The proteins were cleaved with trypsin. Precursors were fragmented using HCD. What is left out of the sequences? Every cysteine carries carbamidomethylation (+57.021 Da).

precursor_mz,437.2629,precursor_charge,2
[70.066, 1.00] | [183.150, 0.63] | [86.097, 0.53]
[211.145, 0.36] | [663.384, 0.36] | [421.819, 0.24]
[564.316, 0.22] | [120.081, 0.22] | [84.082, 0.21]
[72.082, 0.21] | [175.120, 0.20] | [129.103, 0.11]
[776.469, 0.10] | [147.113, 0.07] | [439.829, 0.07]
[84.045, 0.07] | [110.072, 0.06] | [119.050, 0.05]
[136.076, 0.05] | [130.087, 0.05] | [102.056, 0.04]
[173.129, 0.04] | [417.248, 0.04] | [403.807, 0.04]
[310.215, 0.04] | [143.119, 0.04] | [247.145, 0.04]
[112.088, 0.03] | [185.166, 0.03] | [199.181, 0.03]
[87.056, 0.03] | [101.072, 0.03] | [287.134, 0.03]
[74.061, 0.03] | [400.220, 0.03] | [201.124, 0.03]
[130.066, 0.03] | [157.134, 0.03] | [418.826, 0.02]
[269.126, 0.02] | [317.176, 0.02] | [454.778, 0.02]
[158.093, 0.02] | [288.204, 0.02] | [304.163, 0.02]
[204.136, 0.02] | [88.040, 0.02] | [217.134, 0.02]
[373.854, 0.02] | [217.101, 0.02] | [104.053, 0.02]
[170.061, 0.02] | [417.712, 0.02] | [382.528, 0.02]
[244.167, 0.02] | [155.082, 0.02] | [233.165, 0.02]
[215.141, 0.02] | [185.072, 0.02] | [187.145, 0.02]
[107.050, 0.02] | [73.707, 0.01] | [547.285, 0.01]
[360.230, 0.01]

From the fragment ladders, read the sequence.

Given a precursor m/z of 437.2629 and a charge of 2+, the neutral mass equals 872.511 Da.

Stepping through the y ions from the C-terminus, beginning from water plus a proton (19.018):
y1 175.120: +156.102 = R
y2 304.163: +129.043 = E
y3 417.248: +113.085 = L/I
y4 564.316: +147.068 = F
y5 663.384: +99.068 = V
y6 776.469: +113.085 = L/I
Gap between the last y ion and the whole peptide (MH+): 97.05 = P

b series | from N-terminus | start H+ (1.007):
b2 211.145: +210.138 = a gap that fits L/I + P (order open)
b3 310.215: +99.070 = V

The spectrum matches PIVFIER, whose calculated mass is 872.512 Da. The masses do not tell L from I, so that choice is not read from the ladders.

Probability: 0.95
Ions assigned: 70.066 is immonium P; 183.150 is a2; 86.097 is immonium L/I; 211.145 is b2; 663.384 is y5; 564.316 is y4; 120.081 is immonium F; 72.082 is immonium V; 175.120 is y1; 776.469 is y6; 84.045 is immonium E-18; 102.056 is immonium E; 417.248 is y3; 310.215 is b3; 247.145 is int VF; 112.088 is immonium R-17; 287.134 is y2-17; 400.220 is y3-17; 158.093 is y1-17; 304.163 is y2; 547.285 is y4-17; 360.230 is int IVF